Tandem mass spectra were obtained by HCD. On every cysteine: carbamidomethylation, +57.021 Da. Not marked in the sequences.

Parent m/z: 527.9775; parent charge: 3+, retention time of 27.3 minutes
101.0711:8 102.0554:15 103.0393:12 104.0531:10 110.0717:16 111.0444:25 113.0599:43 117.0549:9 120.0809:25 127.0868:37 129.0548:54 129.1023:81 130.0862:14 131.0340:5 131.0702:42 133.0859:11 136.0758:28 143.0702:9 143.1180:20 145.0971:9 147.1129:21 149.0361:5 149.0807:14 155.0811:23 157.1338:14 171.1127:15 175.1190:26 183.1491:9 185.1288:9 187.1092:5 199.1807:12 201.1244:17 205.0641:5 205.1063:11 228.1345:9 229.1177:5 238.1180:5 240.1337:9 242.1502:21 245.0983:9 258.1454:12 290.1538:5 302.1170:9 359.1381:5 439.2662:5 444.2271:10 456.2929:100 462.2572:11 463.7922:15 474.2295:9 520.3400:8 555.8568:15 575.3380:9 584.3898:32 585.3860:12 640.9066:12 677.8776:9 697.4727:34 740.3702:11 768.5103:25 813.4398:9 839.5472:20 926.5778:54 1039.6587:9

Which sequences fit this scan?
GPM[Oxidation]GLAISAALKPALR
Estimated probability: 99%

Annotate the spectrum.
  456.29 y4
  926.58 y9
  127.09 a2
  697.47 y6
  584.39 y5
  175.12 y1
  768.51 y7
  155.08 b2
  242.15 int GLA
  839.55 y8
  463.79 y9 2+
  555.86 y11 2+
  640.91 y13 2+
  104.05 imm M
  302.12 b3
  1039.66 y10
  520.34 y10 2+
  359.14 b4
  439.27 y4-NH3
  238.12 b3-CH4SO

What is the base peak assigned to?
The identity of the m/z 456.2929 peak is y4: the last 4 residues (PALR), charge 1+.

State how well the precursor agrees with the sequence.
Error +2.2 ppm vs. calculated m/z 527.9764.

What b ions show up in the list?
b2, b3 and b4.

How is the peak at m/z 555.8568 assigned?
What appears at m/z 555.8568 is y11 2+, namely the last 11 residues (AISAALKPALR), charge 2+.